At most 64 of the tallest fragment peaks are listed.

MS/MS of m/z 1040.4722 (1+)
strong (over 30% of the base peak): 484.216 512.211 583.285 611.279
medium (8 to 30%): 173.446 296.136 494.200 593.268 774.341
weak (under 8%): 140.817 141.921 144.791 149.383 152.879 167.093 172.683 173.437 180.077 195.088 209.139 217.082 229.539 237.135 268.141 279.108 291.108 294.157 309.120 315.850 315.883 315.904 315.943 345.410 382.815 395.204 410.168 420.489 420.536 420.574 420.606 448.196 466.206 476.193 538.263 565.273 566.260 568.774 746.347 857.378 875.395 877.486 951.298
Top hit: SETGHVYTF (confidence 0.98)
Monoisotopic mass: 1039.4611 Da; Bond coverage: 5 of 8; Source protein: Serum response factor (SRF, P11831); Residues: 189-197; Residues whose order the peaks leave open: S1-E2, T3-H5
Peak assignments:
167.093 → GH-CO internal
195.088 → GH internal
209.139 → HV-CO internal
217.082 → b_2
237.135 → HV internal
294.157 → GHV internal
296.136 → TGH internal
395.204 → TGHV internal
484.216 → a_5
494.200 → b_5-H2O
512.211 → b_5
583.285 → a_6
593.268 → b_6-H2O
611.279 → b_6
746.347 → a_7
774.341 → b_7
857.378 → b_8-H2O
875.395 → b_8

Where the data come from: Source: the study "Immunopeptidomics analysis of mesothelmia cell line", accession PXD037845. Species: Homo sapiens. A protease was not used on the sample before the peptides were measured. The experiment used Orbitrap Fusion as its mass spectrometer.